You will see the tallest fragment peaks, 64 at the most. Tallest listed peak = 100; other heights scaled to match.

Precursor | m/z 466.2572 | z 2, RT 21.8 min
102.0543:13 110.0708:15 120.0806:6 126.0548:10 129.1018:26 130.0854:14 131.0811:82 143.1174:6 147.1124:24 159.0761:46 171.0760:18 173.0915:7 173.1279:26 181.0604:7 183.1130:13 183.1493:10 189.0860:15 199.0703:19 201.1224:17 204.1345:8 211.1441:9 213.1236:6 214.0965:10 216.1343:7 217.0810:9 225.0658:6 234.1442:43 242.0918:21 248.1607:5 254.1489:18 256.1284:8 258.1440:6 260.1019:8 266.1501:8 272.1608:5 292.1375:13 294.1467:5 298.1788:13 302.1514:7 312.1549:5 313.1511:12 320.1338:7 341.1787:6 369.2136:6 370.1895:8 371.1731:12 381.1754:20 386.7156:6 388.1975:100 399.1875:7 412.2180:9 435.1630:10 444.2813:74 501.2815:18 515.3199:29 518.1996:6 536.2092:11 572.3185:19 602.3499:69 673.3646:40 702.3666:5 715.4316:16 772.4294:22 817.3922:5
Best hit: ESLSAPISK
Match probability: 99%
Modified residues: none; Monoisotopic mass: 930.5022 Da; Error: -2.5 ppm; Backbone bonds with an ion: 6 of 8; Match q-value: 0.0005; Residues whose order the peaks leave open: E1-S2, P6-I7
Interpreted peaks: y4 444.2813, y6 602.3499, y2 234.1442, y5 515.3199, y1-18 129.1018, y1 147.1124, b2-18 199.0703, int(LSA-18) 254.1489, y7 715.4316, a2 189.0860, y1-17 130.0854, a1 102.0543, b2 217.0810, int(SAP) 256.1284, b4-18 399.1875, y2-18 216.1343, int(LSAP) 369.2136, int(LSA) 272.1608, b3-18 312.1549

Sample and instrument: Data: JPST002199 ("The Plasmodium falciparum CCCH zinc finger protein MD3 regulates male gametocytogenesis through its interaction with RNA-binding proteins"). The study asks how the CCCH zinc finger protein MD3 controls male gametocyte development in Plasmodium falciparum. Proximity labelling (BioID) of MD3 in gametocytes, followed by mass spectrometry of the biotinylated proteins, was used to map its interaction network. BioID proximity labelling in gametocytes, streptavidin enrichment of biotinylated proteins, then LC-MS/MS proteomics. The sample: organism: Plasmodium falciparum. enzyme=trypsin. Peptide fragmentation: HCD.